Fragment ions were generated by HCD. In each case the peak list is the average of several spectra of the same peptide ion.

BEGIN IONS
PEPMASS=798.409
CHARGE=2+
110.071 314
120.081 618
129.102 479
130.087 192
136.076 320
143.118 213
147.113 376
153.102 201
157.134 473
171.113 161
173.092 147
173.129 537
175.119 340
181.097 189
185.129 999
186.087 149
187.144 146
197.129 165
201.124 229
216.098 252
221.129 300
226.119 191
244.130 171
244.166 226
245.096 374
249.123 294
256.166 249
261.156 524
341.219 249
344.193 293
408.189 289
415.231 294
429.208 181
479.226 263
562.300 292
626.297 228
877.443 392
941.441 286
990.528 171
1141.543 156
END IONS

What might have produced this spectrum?
IAATNAISDIFAM[+15.9949]GGK
Confidence in the match: secure

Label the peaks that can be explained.
mz,ion
147.11,y1
261.16,y3
408.19,y4
479.23,y5
626.30,y6
941.44,y9
185.13,b2
256.17,b3
129.10,y1-H2O
130.09,y1-NH3
244.13,y3-NH3
344.19,y4-CH4SO
415.23,y5-CH4SO
562.30,y6-CH4SO
877.44,y9-CH4SO
990.53,y10-CH4SO
157.13,a2
120.08,imm. F